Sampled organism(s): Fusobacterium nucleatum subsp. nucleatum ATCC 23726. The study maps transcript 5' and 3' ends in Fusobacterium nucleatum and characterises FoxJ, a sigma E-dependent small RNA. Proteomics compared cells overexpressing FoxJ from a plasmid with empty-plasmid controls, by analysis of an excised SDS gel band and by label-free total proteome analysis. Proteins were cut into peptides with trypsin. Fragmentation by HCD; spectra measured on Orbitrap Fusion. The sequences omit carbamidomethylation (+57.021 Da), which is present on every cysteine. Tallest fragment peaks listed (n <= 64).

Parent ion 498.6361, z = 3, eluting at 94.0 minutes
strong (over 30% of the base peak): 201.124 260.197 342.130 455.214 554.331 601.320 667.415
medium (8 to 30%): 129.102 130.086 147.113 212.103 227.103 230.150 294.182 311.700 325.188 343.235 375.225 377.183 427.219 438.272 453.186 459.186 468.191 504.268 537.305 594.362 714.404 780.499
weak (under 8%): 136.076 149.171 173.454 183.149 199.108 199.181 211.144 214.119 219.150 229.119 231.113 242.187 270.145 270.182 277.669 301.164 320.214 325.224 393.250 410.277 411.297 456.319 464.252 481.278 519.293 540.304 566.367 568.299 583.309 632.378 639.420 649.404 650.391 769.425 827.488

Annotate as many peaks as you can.
129.10: y1-H2O
130.09: y1-NH3
147.11: y1
183.15: LP-CO internal
199.11: PE-CO internal
201.12: DI-CO internal
211.14: LP internal
212.10: PN internal
227.10: PE internal
229.12: DI internal
230.15: b2
242.19: y2-H2O
260.20: y2
277.67: b5²⁺
301.16: y5²⁺
325.19: LPN internal
325.22: b3-H2O
342.13: PED internal
343.24: b3
375.23: y3
438.27: LPNI internal
455.21: LPED internal
504.27: y4
519.29: y9-NH3²⁺
537.31: b5-NH3
554.33: b5
583.31: y5-H2O
601.32: y5
639.42: a6
649.40: b6-H2O
650.39: b6-NH3
667.42: b6
714.40: y6
780.50: b7
827.49: y7

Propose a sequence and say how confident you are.
TKLPNILLPEDIK
Conf.: confident
Alternative assignments: -

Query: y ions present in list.
y1, y2, y3, y4, y5, y6 and y7.

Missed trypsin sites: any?
1 left uncut: after K2.

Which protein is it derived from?
Glycerol-3-phosphate dehydrogenase [NAD(P)+] (gpsA, Q8RF18), residues 48 to 60.

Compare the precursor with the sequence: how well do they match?
The theoretical m/z is 498.6361, which gives an error of 0.0 ppm.